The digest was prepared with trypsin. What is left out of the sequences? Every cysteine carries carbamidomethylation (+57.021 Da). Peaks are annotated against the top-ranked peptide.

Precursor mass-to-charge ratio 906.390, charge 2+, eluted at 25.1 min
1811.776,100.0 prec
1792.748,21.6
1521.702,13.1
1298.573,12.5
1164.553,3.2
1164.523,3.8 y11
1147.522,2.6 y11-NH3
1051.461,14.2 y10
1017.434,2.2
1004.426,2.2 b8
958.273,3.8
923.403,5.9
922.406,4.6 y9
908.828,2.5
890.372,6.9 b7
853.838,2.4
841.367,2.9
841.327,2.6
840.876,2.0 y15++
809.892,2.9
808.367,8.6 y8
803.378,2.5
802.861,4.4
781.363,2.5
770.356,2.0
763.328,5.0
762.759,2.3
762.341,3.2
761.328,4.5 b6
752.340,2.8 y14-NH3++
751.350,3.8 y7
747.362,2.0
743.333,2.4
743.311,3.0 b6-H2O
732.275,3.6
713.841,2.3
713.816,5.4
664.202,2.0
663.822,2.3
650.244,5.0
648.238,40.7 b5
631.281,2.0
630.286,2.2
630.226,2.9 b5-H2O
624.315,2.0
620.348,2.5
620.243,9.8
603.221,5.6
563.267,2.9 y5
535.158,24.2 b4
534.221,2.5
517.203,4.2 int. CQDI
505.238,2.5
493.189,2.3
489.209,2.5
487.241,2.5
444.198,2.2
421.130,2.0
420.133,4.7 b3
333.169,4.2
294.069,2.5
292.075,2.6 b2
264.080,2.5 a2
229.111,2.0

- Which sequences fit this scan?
  MCQDILENGTSTEGEK
How sure: 0.99
Other contenders: none close

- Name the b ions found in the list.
  b2, b3, b4, b5, b6, b7 and b8.